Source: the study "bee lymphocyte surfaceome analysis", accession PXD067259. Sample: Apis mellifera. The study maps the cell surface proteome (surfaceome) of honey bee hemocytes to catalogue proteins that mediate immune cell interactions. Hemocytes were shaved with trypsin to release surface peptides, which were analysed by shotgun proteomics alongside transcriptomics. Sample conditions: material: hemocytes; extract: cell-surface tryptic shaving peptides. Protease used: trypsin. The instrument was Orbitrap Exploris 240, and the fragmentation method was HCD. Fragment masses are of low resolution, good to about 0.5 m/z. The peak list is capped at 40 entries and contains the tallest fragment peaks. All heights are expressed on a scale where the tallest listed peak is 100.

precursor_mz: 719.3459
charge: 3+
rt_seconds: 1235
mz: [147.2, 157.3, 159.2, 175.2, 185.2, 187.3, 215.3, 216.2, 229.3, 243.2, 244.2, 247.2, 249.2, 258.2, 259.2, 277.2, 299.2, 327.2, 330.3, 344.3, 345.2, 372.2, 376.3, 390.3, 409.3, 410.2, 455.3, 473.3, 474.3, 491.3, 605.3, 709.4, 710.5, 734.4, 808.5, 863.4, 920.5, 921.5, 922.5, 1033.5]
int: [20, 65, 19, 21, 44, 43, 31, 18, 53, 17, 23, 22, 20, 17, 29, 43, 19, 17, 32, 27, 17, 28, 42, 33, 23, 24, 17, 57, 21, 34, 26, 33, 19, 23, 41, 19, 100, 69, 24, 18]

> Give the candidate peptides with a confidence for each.
VGEASHQVLTTIGEENDSNR (confidence 99%)

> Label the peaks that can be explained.
920.5 = y8, 921.5 = y8 isotope, 157.3 = b2, 473.3 = y4-H2O, 376.3 = y3, 808.5 = b8, 491.3 = y4, 709.4 = b7, 605.3 = y5, 734.4 = y6, 175.2 = y1, 710.5 = b7 isotope, 863.4 = y7, 1033.5 = y9, 258.2 = a3

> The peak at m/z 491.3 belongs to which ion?
The peak at m/z 491.3 belongs to y4, i.e. the last 4 residues (DSNR), charge 1+.

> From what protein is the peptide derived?
Talin-1 isoform X5 (LOC551272, A0A7M7MTG3), residues 666 to 685.